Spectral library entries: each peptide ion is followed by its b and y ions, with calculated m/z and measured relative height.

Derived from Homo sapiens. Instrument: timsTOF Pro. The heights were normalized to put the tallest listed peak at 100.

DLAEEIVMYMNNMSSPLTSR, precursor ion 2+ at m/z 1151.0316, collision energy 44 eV
262.151	89	y2
363.199	94	y3
429.198	79	b4
558.241	43	b5
573.336	100	y5
660.367	99	y6
671.325	50	b6
747.400	68	y7
770.393	54	b7
878.440	53	y8
901.434	48	b8
1064.497	68	b9
1106.526	49	y10
1195.537	38	b10
1237.566	48	y11
1400.630	47	y12
1531.670	28	y13

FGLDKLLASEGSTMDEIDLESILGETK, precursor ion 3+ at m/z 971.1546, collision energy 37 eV
377.203	26	y3
433.208	35	b4
434.225	100	y4
547.309	64	y5
561.303	21	b5
609.335	46	y11 2+
609.822	50	b12 2+
660.346	36	b13 2+
660.393	10	y6
673.856	42	y12 2+
674.387	24	b6
725.866	30	b14 2+
747.425	44	y7
783.379	31	b15 2+
787.471	17	b7
796.890	62	y14 2+
847.414	35	y15 2+
847.901	54	b16 2+
858.508	24	b8
876.467	60	y8
890.930	36	y16 2+
904.443	35	b17 2+
919.440	41	y17 2+
945.540	16	b9
961.956	38	b18 2+
983.962	18	y18 2+
989.551	19	y9
1018.498	39	b19 2+
1062.996	39	y20 2+
1074.583	13	b10
1083.020	44	b20 2+
1104.578	55	y10
1119.538	13	y21 2+
1131.604	10	b11
1183.078	33	b22 2+
1217.662	35	y11
1218.636	14	b12
1240.128	5	y23 2+
1332.652	20	b25 2+
1346.705	20	y12
1354.183	18	y25 2+
1450.725	4	b14
1461.732	13	y13

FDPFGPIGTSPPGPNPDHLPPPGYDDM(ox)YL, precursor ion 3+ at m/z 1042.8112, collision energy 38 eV
507.224	45	b4
557.228	50	y4
831.404	57	b8
928.912	84	y16 2+
932.451	38	b9
972.468	100	b19 2+
989.392	55	y8
1019.483	72	b10
1069.521	39	b21 2+
1097.991	57	y20 2+
1177.026	54	y22 2+
1183.498	17	y10
1343.116	58	b26 2+
1416.634	8	b27 2+

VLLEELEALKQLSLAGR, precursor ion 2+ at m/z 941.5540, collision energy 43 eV
232.140	47	y2
455.286	54	b4
584.329	54	b5
616.378	28	y6
697.413	79	b6
826.456	30	b7
872.531	95	y8
897.493	90	b8
985.615	100	y9
1056.652	26	y10
1266.730	9	b11

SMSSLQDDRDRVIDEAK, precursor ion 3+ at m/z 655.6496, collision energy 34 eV
218.150	100	y2
306.112	45	b3
347.193	27	y3
462.219	71	y4
551.304	51	y9 2+
634.286	39	b6
666.331	48	y11 2+
674.372	36	y6
786.902	42	y13 2+
809.878	36	b14 2+
830.418	37	y14 2+
873.935	64	y15 2+
874.399	68	b15 2+
909.918	45	b16 2+
1135.468	56	b10

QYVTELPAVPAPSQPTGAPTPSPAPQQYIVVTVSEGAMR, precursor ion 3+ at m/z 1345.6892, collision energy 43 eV
650.293	51	y6
734.372	50	b6
749.361	55	y7
839.435	86	y15 2+
850.409	45	y8
902.462	31	b8
923.480	85	y17 2+
949.477	48	y9
1001.530	73	b9
1015.522	87	y19 2+
1098.583	39	b10
1114.573	100	y21 2+
1169.620	18	b11
1178.602	76	y23 2+
1277.652	59	y25 2+
1433.724	67	y28 2+
1481.763	8	b14
1517.769	42	y30 2+